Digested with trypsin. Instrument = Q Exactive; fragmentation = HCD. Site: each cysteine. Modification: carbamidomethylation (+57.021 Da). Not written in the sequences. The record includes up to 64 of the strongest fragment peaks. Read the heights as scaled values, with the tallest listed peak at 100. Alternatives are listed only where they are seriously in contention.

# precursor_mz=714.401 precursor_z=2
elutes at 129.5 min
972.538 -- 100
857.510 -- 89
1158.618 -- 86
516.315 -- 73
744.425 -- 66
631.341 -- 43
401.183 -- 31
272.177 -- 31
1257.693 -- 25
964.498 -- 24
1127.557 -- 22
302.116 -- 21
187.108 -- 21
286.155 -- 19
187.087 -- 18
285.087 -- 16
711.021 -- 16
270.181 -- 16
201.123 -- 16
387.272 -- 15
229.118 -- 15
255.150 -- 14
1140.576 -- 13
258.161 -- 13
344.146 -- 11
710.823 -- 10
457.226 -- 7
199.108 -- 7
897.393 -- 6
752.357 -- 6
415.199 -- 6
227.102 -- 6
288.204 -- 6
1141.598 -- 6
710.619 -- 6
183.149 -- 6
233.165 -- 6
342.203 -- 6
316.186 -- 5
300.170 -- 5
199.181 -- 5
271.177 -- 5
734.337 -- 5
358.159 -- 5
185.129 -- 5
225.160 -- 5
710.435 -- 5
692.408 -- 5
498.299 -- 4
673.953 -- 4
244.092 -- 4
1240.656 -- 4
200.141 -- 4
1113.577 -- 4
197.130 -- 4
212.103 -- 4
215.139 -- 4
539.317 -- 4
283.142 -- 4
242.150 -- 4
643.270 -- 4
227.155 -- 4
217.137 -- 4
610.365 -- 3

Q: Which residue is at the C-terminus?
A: Arginine, written R.

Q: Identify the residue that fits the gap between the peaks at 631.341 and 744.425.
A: Observed 113.084, residue mass 113.084, matched to leucine or isoleucine (L/I).

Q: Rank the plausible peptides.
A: AVVWDILDEVIR
Certainty: secure, 99%

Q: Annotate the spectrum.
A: int DI-CO 201.12, int DI 229.12, int VW-CO 258.16, b3 270.18, y2-NH3 271.18, int VW 286.16, y2 288.20, int WD 302.12, int DIL 342.20, int DEV 344.15, int LDE 358.16, y3 387.27, int VWD 401.18, int WDI 415.20, int DILD 457.23, y4-H2O 498.30, y4 516.32, y5 631.34, y6 744.43, y7 857.51, y8 972.54, y9-NH3 1141.60, y9 1158.62, y10-NH3 1240.66, y10 1257.69

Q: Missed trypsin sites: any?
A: No missed sites.

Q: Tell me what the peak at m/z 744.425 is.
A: At m/z 744.425: y6, corresponding to the last 6 residues (LDEVIR), charge 1+.

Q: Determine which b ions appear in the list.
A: b3.